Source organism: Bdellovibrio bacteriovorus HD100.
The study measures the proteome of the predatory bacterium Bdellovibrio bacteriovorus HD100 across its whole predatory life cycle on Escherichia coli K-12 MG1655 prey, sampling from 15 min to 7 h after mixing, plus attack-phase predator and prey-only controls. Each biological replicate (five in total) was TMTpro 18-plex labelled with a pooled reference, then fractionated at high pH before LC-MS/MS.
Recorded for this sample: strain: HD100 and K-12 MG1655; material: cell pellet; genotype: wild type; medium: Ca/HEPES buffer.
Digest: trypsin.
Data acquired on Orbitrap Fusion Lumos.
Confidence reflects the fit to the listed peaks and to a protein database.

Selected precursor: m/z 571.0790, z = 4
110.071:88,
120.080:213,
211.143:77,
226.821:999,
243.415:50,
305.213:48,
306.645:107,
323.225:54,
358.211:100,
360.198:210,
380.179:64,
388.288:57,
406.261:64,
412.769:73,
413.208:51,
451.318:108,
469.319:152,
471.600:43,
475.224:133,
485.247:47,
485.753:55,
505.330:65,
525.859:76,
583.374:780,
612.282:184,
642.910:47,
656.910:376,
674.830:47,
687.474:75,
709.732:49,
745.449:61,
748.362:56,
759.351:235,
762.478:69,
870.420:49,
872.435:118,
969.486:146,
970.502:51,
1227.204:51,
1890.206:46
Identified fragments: 360.198 -> y3, 475.224 -> y4, 612.282 -> y5, 306.645 -> y5²⁺, 759.351 -> y6, 380.179 -> y6²⁺, 872.435 -> y7, 969.486 -> y8, 485.247 -> y8²⁺, 406.261 -> b1, 505.330 -> b2, 469.319 -> b3²⁺, 525.859 -> b4²⁺, 583.374 -> b5²⁺, 656.910 -> b6²⁺, 211.143 -> internal PL, 358.211 -> internal FPL, 110.071 -> immonium H, 120.080 -> immonium F, 305.213 -> intact tag, 485.753 -> y8²⁺ 13C
Putative IDs: {"[TMTpro]-TVK[TMTpro]LDFPLFHDQGR": 0.99}
Intensity explained: 62% | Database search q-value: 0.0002 | Source protein: Cytochrome c biogenesis (Thioredoxin) related protein (resA, Q6ML15) | Residues: 102-115 | Residues the ladder does not order: Q12-R14